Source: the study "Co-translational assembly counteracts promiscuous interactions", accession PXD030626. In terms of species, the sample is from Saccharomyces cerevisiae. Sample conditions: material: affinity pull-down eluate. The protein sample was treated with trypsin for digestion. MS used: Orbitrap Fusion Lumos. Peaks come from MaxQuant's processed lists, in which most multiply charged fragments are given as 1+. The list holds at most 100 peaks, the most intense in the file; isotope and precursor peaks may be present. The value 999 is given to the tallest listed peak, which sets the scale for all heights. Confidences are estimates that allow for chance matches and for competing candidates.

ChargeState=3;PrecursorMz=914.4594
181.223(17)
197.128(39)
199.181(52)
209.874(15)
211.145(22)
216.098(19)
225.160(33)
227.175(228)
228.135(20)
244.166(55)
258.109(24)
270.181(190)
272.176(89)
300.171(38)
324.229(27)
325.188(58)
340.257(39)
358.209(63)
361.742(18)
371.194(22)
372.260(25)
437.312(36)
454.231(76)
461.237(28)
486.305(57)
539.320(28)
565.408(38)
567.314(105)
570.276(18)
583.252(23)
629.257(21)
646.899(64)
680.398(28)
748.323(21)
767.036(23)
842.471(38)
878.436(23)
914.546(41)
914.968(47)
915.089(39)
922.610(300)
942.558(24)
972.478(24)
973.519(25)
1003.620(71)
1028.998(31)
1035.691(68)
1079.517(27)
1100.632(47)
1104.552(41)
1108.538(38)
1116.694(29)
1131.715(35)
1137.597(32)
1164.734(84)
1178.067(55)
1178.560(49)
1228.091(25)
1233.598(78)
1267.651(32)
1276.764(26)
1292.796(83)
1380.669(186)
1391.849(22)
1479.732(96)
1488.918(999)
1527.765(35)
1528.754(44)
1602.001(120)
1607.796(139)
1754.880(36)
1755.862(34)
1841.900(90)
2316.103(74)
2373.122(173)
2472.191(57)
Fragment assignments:
216.098 → int. GTG
228.135 → int. GAV
244.166 → y2
270.181 → b3
372.260 → y3
842.471 → y7
973.519 → y8
1028.998 → y18^2
1079.517 → y19^2
1104.552 → y9
1178.067 → y22-H2O^2
1178.560 → y22-H2O^2 isotope
1228.091 → y23-NH3^2
1233.598 → y10
1380.669 → y11
1479.732 → y12
1607.796 → y14
1754.880 → y15
1841.900 → y16
2316.103 → y21
2373.122 → y22
2472.191 → y23
Best hit: GIVVGTGTNTSFGAVFEMMNNIEKPK
Chance of being right: 0.99
Could also be: none
Calculated mass: 2740.3564 Da
Mass error: -0.0 ppm
Share of listed intensity explained: 30%
Cleavages seen: 16 of 25
Source protein: Calcium-transporting ATPase 1 (PMR1, P13586)
Residues: 251-276
Taxon: Saccharomyces cerevisiae
Neutral mass: 2740.356 Da